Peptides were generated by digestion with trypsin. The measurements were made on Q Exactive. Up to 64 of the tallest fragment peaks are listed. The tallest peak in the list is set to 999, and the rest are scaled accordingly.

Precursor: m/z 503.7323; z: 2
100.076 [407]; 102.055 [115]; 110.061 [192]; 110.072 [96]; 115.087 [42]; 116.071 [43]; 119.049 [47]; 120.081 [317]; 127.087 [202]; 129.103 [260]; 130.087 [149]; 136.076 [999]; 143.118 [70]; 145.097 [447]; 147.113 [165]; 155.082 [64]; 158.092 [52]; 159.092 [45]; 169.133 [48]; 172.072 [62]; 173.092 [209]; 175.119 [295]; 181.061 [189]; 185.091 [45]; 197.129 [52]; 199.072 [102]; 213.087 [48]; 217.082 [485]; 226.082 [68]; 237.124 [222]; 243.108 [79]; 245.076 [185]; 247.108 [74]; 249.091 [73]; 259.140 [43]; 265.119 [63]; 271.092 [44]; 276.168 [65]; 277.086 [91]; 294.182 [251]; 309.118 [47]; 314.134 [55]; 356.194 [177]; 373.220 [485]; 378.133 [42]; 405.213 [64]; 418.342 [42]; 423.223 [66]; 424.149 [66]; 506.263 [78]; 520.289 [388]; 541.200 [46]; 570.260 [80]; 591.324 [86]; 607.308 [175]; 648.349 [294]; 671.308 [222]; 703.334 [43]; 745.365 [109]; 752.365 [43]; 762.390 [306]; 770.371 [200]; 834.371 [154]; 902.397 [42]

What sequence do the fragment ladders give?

Since the precursor at m/z 503.7323 has charge 2+, its neutral mass is 1005.450 Da.

In the y series, reading runs from the C-terminus and begins at water plus a proton (19.018):
y1 175.119: +156.101 = R
y2 276.168: +101.049 = T
y3 373.220: +97.052 = P
y4 520.289: +147.069 = F
y5 591.324: +71.035 = A
y6 648.349: +57.025 = G
y7 762.390: +114.041 = N
Last y ion to whole peptide (MH+): 244.07 = a mass that would fit D + E

What the steps support is <gap 244.07>NGAFPTR; they leave the rest open.

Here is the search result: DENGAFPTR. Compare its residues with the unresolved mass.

DE accounts for the 244.07 gap (calc. 244.070).
Calculated mass 1005.452 Da; observed 1005.450 Da.

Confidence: 0.99
Fragment matches: immonium E (102.055) | immonium F (120.081) | y1-NH3+ (158.092) | y1+ (175.119) | a2+ (217.082) | internal NGA (243.108) | b2+ (245.076) | y2-NH3+ (259.140) | y2+ (276.168) | y3-NH3+ (356.194) | y3+ (373.220) | y4+ (520.289) | y5+ (591.324) | y6+ (648.349) | y7-NH3+ (745.365) | y7+ (762.390)